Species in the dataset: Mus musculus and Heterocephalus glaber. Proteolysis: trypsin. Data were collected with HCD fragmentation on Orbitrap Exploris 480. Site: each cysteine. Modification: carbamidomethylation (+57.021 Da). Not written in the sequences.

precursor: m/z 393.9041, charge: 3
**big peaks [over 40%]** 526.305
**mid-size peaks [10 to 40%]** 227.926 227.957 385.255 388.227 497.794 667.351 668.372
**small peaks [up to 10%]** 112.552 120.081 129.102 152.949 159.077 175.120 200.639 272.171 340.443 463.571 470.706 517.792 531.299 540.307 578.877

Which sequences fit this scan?
KGGLRPADLPR - 99%

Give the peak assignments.
526.305 -> y10^2, 668.372 -> y6, 385.255 -> y3, 388.227 -> parent-NH3^3, 497.794 -> y9^2, 175.120 -> y1, 272.171 -> y2, 517.792 -> y10-NH3^2

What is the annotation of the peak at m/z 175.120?
At m/z 175.120 the ion is y1, which denotes the last residue (R), charge 1+.

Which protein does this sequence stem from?
serine--tRNA ligase (GW7_16701, G5AM99, Heterocephalus glaber), residues 78 to 88.

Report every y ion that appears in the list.
y1, y2, y3, y6, y9 and y10.

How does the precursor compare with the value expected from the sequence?
That is an error of +1.8 ppm, since the calculated m/z is 393.9034.